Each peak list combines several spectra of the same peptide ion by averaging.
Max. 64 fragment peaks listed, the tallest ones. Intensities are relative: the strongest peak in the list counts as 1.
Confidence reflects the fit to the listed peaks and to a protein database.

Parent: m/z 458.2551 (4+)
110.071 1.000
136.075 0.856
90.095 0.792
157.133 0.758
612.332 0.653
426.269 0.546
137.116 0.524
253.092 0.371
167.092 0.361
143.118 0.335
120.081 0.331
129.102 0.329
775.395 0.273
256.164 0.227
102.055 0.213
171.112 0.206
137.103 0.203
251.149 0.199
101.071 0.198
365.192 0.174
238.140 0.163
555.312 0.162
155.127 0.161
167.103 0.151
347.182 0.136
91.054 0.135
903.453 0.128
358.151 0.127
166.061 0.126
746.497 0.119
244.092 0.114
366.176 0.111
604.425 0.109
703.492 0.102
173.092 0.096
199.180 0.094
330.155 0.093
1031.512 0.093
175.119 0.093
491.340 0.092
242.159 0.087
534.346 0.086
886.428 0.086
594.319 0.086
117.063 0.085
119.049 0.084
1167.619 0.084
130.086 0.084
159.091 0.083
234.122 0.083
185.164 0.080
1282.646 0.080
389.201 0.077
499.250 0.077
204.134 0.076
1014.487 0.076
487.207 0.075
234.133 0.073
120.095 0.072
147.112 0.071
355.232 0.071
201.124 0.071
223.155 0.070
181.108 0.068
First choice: IAIIHDK[Label:13C(6)15N(2)]QQYGEGLAR[Label:13C(6)15N(4)] (0.99)
Calculated monoisotopic mass: 1828.9914 Da; Cleavages seen: 9 of 15; Source protein: Leucine-specific-binding protein (livK, P04816); Protein positions: 164-179; Organism: Escherichia coli; Residues whose order the peaks leave open: I1-H5, G13-L14, A15-R16
Peak identities: 101.071 -> immonium Q; 102.055 -> immonium E; 110.071 -> immonium H; 136.075 -> immonium Y; 157.133 -> a2; 244.092 -> int(GEG); 256.164 -> y2; 366.176 -> int(IHD); 389.201 -> int(HDK[Label:13C(6)15N(2)]); 426.269 -> y4; 555.312 -> y5; 594.319 -> y6-H2O; 612.332 -> y6; 775.395 -> y7; 886.428 -> y8-NH3; 903.453 -> y8; 1014.487 -> y9-NH3; 1031.512 -> y9; 1167.619 -> y10; 1282.646 -> y11

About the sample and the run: The biological material was derived from Escherichia coli. Frag. method: HCD.